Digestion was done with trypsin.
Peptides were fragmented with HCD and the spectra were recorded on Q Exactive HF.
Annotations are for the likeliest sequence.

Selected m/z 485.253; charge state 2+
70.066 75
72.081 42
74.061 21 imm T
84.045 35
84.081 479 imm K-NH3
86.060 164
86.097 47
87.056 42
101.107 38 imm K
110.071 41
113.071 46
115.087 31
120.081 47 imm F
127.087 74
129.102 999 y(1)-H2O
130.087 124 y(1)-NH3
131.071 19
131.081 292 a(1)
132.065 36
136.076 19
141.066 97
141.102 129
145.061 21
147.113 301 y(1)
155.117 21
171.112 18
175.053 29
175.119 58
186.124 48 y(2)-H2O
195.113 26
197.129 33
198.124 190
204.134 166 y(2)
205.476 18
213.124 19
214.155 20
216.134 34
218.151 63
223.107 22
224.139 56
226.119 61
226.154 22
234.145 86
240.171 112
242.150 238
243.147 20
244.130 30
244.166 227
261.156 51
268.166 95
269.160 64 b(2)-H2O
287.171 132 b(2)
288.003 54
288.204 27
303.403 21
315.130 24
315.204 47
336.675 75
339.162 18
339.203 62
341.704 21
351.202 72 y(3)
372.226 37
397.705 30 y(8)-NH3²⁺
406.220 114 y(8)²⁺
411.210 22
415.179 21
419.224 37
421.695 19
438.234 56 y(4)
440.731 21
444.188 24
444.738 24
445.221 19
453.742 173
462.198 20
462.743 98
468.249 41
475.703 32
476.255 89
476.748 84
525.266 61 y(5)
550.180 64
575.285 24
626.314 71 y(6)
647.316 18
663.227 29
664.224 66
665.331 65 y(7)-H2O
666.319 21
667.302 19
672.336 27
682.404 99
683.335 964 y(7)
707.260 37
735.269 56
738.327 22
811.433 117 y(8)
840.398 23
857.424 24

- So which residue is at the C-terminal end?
  Lysine, K.

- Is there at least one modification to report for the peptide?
  Yep: carbamidomethylation on the N-terminus.

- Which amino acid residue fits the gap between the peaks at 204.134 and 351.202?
  Gap: 147.068 | Match: phenylalanine (F) | Residue mass: 147.068

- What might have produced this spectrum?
  (+57.02)-TKGTSSFGK
Confidence: very likely, 85%
Other contenders: none close

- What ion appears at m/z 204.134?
  The m/z 204.134 peak is y(2), meaning the last 2 residues (GK), charge 1+.

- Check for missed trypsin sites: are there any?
  1, on the C-terminal side of K2.

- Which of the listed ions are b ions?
  b2.

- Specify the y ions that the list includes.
  y1, y2, y3, y4, y5, y6, y7 and y8.